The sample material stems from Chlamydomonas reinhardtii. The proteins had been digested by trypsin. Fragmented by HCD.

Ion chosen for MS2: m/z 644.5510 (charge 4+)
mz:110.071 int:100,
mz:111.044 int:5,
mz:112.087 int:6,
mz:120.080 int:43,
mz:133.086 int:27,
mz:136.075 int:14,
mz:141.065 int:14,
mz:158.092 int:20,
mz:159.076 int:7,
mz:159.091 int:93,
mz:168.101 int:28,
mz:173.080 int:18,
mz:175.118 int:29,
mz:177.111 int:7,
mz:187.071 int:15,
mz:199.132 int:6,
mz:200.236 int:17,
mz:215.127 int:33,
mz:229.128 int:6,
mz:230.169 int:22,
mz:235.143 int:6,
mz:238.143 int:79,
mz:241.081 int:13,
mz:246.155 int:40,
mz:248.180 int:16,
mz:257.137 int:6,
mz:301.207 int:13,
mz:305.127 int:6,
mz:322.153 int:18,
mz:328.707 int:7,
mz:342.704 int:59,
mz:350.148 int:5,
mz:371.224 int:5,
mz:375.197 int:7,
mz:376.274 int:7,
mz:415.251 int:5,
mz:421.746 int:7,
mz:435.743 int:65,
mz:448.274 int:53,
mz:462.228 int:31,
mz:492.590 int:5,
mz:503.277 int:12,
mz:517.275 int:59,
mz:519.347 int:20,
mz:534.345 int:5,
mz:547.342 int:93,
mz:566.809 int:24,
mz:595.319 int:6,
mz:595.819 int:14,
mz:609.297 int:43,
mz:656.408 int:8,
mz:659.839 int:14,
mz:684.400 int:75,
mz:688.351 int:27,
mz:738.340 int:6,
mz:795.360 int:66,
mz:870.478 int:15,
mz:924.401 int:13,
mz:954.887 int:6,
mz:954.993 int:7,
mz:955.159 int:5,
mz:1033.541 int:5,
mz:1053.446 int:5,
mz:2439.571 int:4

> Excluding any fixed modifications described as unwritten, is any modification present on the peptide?
Yes, as follows: a TMT 6/10/11-plex tag on the N-terminus and oxidation on M11.

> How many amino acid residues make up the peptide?
Residue count: 20.

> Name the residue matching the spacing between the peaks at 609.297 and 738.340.
The gap is 129.043, which matches glutamate (E), residue mass 129.043.

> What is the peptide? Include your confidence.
{"(tmt)-AFVHWYVGEGM(ox)EEGEFSEAR": "confident, 99%"}

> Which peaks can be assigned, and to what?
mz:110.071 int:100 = imm(H),
mz:111.044 int:5 = n/a,
mz:112.087 int:6 = imm(R-NH3),
mz:120.080 int:43 = imm(F),
mz:133.086 int:27 = n/a,
mz:136.075 int:14 = imm(Y),
mz:141.065 int:14 = n/a,
mz:158.092 int:20 = y1-NH3+,
mz:159.076 int:7 = int(GE-CO),
mz:159.091 int:93 = imm(W),
mz:168.101 int:28 = n/a,
mz:173.080 int:18 = n/a,
mz:175.118 int:29 = y1+,
mz:177.111 int:7 = n/a,
mz:187.071 int:15 = int(GE),
mz:199.132 int:6 = n/a,
mz:200.236 int:17 = n/a,
mz:215.127 int:33 = n/a,
mz:229.128 int:6 = y2-NH3+,
mz:230.169 int:22 = whole tag,
mz:235.143 int:6 = n/a,
mz:238.143 int:79 = n/a,
mz:241.081 int:13 = n/a,
mz:246.155 int:40 = y2+,
mz:248.180 int:16 = n/a,
mz:257.137 int:6 = n/a,
mz:301.207 int:13 = b1+,
mz:305.127 int:6 = n/a,
mz:322.153 int:18 = int(WY-CO),
mz:328.707 int:7 = n/a,
mz:342.704 int:59 = b4++,
mz:350.148 int:5 = int(WY),
mz:371.224 int:5 = n/a,
mz:375.197 int:7 = y3+,
mz:376.274 int:7 = n/a,
mz:415.251 int:5 = n/a,
mz:421.746 int:7 = n/a,
mz:435.743 int:65 = b5++,
mz:448.274 int:53 = b2+,
mz:462.228 int:31 = y4+,
mz:492.590 int:5 = n/a,
mz:503.277 int:12 = n/a,
mz:517.275 int:59 = b6++,
mz:519.347 int:20 = a3+,
mz:534.345 int:5 = n/a,
mz:547.342 int:93 = b3+,
mz:566.809 int:24 = b7++,
mz:595.319 int:6 = b8++,
mz:595.819 int:14 = n/a,
mz:609.297 int:43 = y5+,
mz:656.408 int:8 = a4+,
mz:659.839 int:14 = b9++,
mz:684.400 int:75 = b4+,
mz:688.351 int:27 = b10++,
mz:738.340 int:6 = y6+,
mz:795.360 int:66 = y7+,
mz:870.478 int:15 = b5+,
mz:924.401 int:13 = y8+,
mz:954.887 int:6 = n/a,
mz:954.993 int:7 = n/a,
mz:955.159 int:5 = n/a,
mz:1033.541 int:5 = b6+,
mz:1053.446 int:5 = y9+,
mz:2439.571 int:4 = n/a

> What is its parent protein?
Tubulin alpha-2 chain (TUBA2, P09205), residues 403 to 422; number of other genes with the same peptide: 1.

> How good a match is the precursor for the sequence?
Since the calculated m/z is 644.5495, the error works out to +2.4 ppm.

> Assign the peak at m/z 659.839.
The m/z 659.839 peak is b9++, meaning the first 9 residues (AFVHWYVGE), charge 2+.

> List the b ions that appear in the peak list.
b1, b2, b3, b4, b5, b6, b7, b8, b9 and b10.